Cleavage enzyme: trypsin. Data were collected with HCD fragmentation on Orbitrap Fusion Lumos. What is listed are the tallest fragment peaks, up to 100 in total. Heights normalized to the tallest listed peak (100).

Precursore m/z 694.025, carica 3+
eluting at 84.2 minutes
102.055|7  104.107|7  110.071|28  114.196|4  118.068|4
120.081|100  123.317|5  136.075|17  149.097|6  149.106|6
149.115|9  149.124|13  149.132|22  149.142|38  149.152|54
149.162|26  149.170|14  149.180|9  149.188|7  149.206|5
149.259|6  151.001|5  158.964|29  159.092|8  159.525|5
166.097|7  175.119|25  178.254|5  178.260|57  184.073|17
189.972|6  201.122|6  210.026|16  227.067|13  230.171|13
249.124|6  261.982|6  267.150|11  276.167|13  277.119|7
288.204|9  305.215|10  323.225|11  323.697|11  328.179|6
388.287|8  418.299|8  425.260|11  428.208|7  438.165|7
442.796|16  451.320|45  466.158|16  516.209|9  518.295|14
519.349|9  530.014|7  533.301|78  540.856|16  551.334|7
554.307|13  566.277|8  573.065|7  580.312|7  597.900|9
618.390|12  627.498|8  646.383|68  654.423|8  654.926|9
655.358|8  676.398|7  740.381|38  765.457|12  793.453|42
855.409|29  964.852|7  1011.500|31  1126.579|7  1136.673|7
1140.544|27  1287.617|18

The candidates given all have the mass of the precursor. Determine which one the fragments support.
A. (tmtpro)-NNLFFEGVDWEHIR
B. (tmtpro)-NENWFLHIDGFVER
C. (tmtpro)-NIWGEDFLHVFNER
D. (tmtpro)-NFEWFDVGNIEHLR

A, namely (tmtpro)-NNLFFEGVDWEHIR.

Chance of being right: 0.99
Peak annotations: 175.119 -> y1, 288.204 -> y2, 425.260 -> y3, 554.307 -> y4, 740.381 -> y5, 855.409 -> y6, 428.208 -> y6^2+, 1011.500 -> y8, 1140.544 -> y9, 1287.617 -> y10, 533.301 -> b2, 646.383 -> b3, 793.453 -> b4, 1126.579 -> b7, 618.390 -> a3, 765.457 -> a4, 249.124 -> internal-FE-CO, 277.119 -> internal-FE, 102.055 -> imm. E, 110.071 -> imm. H, 120.081 -> imm. F, 159.092 -> imm. W, 305.215 -> whole tag